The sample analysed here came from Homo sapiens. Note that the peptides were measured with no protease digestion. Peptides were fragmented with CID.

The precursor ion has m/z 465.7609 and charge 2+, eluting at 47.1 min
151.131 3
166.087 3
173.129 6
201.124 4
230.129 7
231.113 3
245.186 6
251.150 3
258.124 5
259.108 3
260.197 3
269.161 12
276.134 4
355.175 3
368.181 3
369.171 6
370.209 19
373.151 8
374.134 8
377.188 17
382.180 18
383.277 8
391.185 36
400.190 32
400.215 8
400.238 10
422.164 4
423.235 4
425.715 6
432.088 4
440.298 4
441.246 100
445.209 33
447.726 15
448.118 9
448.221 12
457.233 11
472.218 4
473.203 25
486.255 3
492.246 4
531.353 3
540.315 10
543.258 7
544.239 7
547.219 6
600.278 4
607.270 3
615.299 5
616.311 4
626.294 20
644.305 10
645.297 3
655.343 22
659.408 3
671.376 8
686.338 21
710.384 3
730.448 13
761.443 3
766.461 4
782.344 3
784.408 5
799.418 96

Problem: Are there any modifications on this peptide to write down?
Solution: No, there is none to report.

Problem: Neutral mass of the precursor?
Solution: 929.507 Da, which is the difference m/z − 1.00728 multiplied by 2.

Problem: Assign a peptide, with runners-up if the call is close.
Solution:
- KLDEEALL | 0.90

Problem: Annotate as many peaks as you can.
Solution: y2 at 245.186, b4 at 486.255, b5 at 615.299, b6 at 686.338, b7 at 799.418, b7^2 at 400.215, y7-18 at 784.408

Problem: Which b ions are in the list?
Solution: b4, b5, b6 and b7.